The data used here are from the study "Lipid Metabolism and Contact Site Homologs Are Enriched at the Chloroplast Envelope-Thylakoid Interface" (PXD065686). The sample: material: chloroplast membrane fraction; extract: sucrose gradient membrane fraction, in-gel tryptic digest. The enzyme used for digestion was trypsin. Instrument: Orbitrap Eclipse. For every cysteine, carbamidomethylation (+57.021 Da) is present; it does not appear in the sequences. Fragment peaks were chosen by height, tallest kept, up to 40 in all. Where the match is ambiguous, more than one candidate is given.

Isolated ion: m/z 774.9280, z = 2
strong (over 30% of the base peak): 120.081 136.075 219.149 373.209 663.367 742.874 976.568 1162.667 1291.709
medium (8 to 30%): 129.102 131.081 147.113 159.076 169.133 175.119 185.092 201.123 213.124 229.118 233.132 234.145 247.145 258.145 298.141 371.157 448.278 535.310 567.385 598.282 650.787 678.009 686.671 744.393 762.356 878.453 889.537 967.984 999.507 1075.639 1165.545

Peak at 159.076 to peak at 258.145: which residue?
The step is 99.069; valine (V) has residue mass 99.068 and matches it.

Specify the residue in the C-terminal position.
Lysine, K.

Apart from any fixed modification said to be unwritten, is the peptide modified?
No, none to report.

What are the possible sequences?
SAVESVSLLQSTLSK, very high, 99%

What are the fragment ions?
y1 +K at 147.11, y2 +S at 234.15, y4 +TL at 448.28, y5 +S at 535.31, y6 +Q at 663.37, y8 +LL at 889.54, y9 +S at 976.57, y10 +V at 1075.64, y11 +S at 1162.67, y12 +E at 1291.71, b2 +SA at 159.08, b3 +V at 258.15, y1-H2O at 129.10, a2 at 131.08, internal SL at 201.12, internal VE at 229.12

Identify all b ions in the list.
b2 and b3.

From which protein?
demethylphylloquinone reductase (KIW84_071222, A0A9D4VI66, Pisum sativum), residues 531 to 545.

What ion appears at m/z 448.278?
Ion: y4. m/z: 448.278. Corresponds to the last 4 residues (TLSK), charge 1+.

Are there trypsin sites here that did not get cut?
Zero missed sites.